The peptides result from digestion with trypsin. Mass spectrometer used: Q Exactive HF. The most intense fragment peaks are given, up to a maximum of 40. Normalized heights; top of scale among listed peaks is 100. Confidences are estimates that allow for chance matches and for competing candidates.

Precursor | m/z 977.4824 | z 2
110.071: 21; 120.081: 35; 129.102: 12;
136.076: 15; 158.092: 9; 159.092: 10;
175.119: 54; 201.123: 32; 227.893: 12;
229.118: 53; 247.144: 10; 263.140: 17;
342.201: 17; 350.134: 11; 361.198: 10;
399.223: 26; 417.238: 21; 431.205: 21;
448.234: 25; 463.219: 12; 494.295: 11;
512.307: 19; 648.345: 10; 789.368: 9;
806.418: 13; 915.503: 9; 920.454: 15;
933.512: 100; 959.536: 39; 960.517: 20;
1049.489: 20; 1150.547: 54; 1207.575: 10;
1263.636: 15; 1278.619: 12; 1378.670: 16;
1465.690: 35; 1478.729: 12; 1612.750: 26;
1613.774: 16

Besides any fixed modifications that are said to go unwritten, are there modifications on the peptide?
Negative.

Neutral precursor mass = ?
1952.950 Da, found by subtracting 1.00728 from the m/z and multiplying the difference by 2.

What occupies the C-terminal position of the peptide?
The residue is arginine (R).

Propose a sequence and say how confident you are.
* EVIFSDITENSATVSWR, secure, 99%

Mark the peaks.
1150.547 → y10
175.119 → y1
229.118 → b2
120.081 → imm. F
1465.690 → y13
201.123 → a2
1612.750 → y14
448.234 → y3
431.205 → y3-NH3
1049.489 → y9
342.201 → b3
1378.670 → y12
1263.636 → y11
920.454 → y8
806.418 → y7
463.219 → internal IFSD
350.134 → internal FSD
648.345 → y5
361.198 → y2
159.092 → imm. W
158.092 → y1-NH3